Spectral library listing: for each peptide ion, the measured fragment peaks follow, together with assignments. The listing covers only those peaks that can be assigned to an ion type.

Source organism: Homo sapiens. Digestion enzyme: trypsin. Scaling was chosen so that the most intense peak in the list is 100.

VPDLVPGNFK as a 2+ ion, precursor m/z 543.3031
147.113|16(y1+) 169.133|13(a2+) 197.128|10(b2+)
269.125|6(internal PGN) 294.181|6(y2+) 312.154|6(b3+)
326.172|34(internal PDL) 397.245|12(a4+) 416.195|5(internal PGNF)
425.239|14(b4+) 465.246|5(y4+) 522.292|3(internal PDLVP)
562.298|100(y5+) 661.367|20(y6+) 774.447|16(y7+)
889.477|27(y8+) 986.526|28(y9+)
Posterior probability: 99%

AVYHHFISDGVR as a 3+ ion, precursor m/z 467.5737
143.118|95(a2+) 158.093|11(y1-NH3+) 171.113|11(b2+)
175.119|68(y1+) 331.209|41(y3+) 438.187|8(internal YHH)
533.267|43(y5+) 580.295|7(a5+) 608.296|17(b5+)
646.350|25(y6+) 793.425|56(y7+) 930.479|100(y8+)
1067.542|34(y9+)
Posterior probability: 99%

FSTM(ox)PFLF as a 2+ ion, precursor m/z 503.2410
166.086|100(y1+) 207.114|5(a2+) 235.110|5(b2+)
279.169|14(y2+) 318.147|22(b3-H2O+) 336.160|2(b3+)
465.177|19(b4-H2O+) 483.190|34(b4+) 523.301|2(y4+)
552.255|3(a5+) 562.244|5(b5-H2O+) 580.252|10(b5+)
663.321|13(b6-CH4SO+) 727.319|3(b6+) 776.403|2(b7-CH4SO+)
Posterior probability: 99%